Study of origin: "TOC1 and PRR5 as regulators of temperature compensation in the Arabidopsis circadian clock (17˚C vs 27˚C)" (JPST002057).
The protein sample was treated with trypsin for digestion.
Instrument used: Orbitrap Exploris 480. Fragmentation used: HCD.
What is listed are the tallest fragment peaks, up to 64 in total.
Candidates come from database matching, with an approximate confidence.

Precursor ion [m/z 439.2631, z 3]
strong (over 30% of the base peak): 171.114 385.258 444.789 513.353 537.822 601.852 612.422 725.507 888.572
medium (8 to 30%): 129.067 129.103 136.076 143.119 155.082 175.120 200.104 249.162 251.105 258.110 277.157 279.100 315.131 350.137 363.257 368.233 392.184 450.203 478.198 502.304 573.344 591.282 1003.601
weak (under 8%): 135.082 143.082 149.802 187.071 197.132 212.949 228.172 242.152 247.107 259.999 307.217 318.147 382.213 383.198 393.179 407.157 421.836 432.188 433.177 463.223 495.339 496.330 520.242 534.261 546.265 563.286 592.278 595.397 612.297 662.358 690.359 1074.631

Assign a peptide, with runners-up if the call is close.
LGAADYLVKPLR (0.99)

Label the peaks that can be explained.
175.120 -> y1, 385.258 -> y3, 513.353 -> y4, 612.422 -> y5, 725.507 -> y6, 363.257 -> y6(2+), 888.572 -> y7, 444.789 -> y7(2+), 1003.601 -> y8, 502.304 -> y8(2+), 1074.631 -> y9, 537.822 -> y9(2+), 573.344 -> y10(2+), 601.852 -> y11(2+), 171.114 -> b2, 242.152 -> b3, 591.282 -> b6, 368.233 -> y3-NH3, 495.339 -> y4-H2O, 496.330 -> y4-NH3, 595.397 -> y5-NH3, 143.119 -> a2, 563.286 -> a6, 129.067 -> int GA, 143.082 -> int AA, 187.071 -> int AD, 200.104 -> int GAA, 228.172 -> int VK, 249.162 -> int YL-CO, 251.105 -> int DY-CO, 258.110 -> int AAD, 277.157 -> int YL, 279.100 -> int DY, 315.131 -> int GAAD, 350.137 -> int ADY, 392.184 -> int DYL, 463.223 -> int ADYL, 136.076 -> Y immonium

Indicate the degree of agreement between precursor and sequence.
Calculation gives m/z 439.2626, hence an error of +1.1 ppm.

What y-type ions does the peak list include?
y1, y3, y4, y5, y6, y7, y8, y9, y10 and y11.